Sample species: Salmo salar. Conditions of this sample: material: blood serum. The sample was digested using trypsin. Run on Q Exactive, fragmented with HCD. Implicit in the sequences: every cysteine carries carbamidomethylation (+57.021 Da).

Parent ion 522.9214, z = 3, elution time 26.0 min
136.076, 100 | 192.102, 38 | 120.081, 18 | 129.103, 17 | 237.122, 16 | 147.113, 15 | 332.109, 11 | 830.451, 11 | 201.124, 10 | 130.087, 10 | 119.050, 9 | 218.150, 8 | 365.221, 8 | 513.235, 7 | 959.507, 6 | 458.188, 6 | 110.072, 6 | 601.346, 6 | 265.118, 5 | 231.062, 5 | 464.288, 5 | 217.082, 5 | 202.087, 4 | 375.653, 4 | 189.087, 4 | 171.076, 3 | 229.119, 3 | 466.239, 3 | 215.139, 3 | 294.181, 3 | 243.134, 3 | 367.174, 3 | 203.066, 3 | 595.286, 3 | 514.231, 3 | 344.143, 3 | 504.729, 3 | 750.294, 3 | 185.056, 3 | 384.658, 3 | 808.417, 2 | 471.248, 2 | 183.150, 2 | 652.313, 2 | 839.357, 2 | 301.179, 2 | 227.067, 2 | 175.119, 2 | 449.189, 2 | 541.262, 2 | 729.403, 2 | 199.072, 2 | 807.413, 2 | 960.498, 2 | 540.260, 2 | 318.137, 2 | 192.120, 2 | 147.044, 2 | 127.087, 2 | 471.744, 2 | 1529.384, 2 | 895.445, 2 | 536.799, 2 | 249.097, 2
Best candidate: YTDDLETQHVFAK
Confidence: 99%
Modifications: none; Error: +3.9 ppm; Intensity explained: 70%
Labelled peaks: 110.072: immonium H | 120.081: immonium F | 129.103: y(1)-H2O | 130.087: y(1)-NH3 | 136.076: immonium Y | 147.113: y(1) | 189.087: TD-CO internal | 199.072: TD-H2O internal | 201.124: y(2)-NH3 | 203.066: DD-CO internal | 215.139: LE-CO internal | 217.082: TD internal | 218.150: y(2) | 229.119: DL internal | 231.062: DD internal | 237.122: a(2) | 243.134: LE internal | 265.118: b(2) | 301.179: y(5)++ | 332.109: TDD internal | 344.143: DDL internal | 365.221: y(3) | 367.174: TQH internal | 464.288: y(4) | 466.239: TQHV internal | 471.248: y(8)-H2O++ | 471.744: y(8)-NH3++ | 536.799: y(9)++ | 601.346: y(5) | 729.403: y(6) | 830.451: y(7) | 959.507: y(8)